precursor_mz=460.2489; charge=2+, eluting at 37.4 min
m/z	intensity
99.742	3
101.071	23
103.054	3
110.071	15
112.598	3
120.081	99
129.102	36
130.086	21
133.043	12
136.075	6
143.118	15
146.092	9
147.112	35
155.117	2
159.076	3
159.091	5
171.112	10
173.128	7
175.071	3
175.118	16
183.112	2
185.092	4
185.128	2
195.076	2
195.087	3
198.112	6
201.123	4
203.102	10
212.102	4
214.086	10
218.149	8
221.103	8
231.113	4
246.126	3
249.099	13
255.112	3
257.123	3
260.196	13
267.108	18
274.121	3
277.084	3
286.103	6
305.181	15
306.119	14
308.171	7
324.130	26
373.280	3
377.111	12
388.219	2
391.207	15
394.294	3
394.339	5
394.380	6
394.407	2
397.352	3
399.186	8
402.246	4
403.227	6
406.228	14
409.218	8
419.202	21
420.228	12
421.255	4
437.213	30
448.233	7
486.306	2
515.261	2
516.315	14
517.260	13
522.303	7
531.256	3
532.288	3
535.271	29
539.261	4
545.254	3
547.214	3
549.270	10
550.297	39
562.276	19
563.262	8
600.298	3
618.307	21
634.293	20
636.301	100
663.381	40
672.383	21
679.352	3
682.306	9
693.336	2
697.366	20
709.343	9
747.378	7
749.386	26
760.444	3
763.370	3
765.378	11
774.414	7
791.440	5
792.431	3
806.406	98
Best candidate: LGISEC[Carbamidomethyl]IK
Posterior probability: 0.99
Alternatives: nothing close
Mods: carbamidomethylation on C6
Molecular formula: C39H70N10O13S
Precursor mass error: -1.3 ppm
Explained intensity: 32%
Protein: Proliferation-associated protein 2G4, 38kDa (M24 family) (A0A3Q0KPU0)
Location: 292-299
Neutral mass: 918.483 Da
Fragment ions: 636.301 -> y5, 806.406 -> y7, 129.102 -> y1-H2O, 147.112 -> y1, 749.386 -> y6, 130.086 -> y1-NH3, 143.118 -> a2, 260.196 -> y2, 377.111 -> SEC[Carbamidomethyl] internal, 133.043 -> imm. C(cam), 420.228 -> y3, 171.112 -> b2, 549.270 -> y4, 531.256 -> y4-H2O
Another precursor seems to contribute: EHGLIFM[Oxidation]ETSAK (3+), giving 218.149 -> y2, 267.108 -> b2, 305.181 -> y3, 324.130 -> b3, 406.228 -> y4, 437.213 -> b4, 535.271 -> y5, 550.297 -> b5, 682.306 -> y6, 697.366 -> b6

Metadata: Sample: Schistosoma mansoni. The sample: material: esophageal fragment of adult worm; time: adult, 45 days after mouse infection. The proteins had been digested by trypsin. Mass spectrometer: Q Exactive HF.